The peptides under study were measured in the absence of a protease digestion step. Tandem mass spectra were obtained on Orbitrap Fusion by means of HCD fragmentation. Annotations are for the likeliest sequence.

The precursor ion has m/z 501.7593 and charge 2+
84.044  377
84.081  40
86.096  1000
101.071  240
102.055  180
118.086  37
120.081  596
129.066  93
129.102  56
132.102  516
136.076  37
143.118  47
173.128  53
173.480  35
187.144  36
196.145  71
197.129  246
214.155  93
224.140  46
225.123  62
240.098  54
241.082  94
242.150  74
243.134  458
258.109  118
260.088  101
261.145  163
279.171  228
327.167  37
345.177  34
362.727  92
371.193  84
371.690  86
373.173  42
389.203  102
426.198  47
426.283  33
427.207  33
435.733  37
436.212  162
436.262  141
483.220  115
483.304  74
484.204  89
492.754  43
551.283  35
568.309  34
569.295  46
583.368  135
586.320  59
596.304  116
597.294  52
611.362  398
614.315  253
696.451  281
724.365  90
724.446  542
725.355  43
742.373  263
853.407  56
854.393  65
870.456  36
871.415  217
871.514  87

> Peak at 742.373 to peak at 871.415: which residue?
Taking the difference yields 129.042, in agreement with glutamate (E), residue mass 129.043.

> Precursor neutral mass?
It is 1001.504 Da, since (m/z − 1.00728) × 2 gives that value.

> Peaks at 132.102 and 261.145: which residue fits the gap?
Peak-to-peak difference 129.043; matches glutamate (E), residue mass 129.043.

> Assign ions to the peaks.
84.044 is immonium E-H2O; 86.096 is immonium L/I; 101.071 is a(1); 102.055 is immonium E; 132.102 is y(1); 214.155 is a(2); 224.140 is b(2)-H2O; 225.123 is b(2)-NH3; 240.098 is internal QE-H2O; 242.150 is b(2); 243.134 is y(2)-H2O; 258.109 is internal QE; 260.088 is internal SDG; 261.145 is y(2); 371.193 is y(3)-H2O; 373.173 is internal LSDG; 389.203 is y(3); 426.198 is b(4)-H2O; 483.220 is b(5)-H2O; 484.204 is b(5)-NH3; 492.754 is p-H2O(2+); 586.320 is a(6); 596.304 is b(6)-H2O; 597.294 is b(6)-NH3; 614.315 is b(6); 724.365 is b(7)-H2O; 742.373 is b(7); 853.407 is b(8)-H2O; 854.393 is b(8)-NH3; 871.415 is b(8)

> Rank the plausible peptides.
* QLSDGIQEL (0.98)

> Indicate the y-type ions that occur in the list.
y1, y2 and y3.

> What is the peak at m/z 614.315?
m/z 614.315 = b(6); the first 6 residues (QLSDGI), charge 1+.

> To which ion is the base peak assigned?
Peak at m/z 86.096, assigned immonium L/I: the immonium ion of leucine or isoleucine.

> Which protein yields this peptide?
Kinetochore protein Nuf2 (NUF2, Q9BZD4), residues 182 to 190.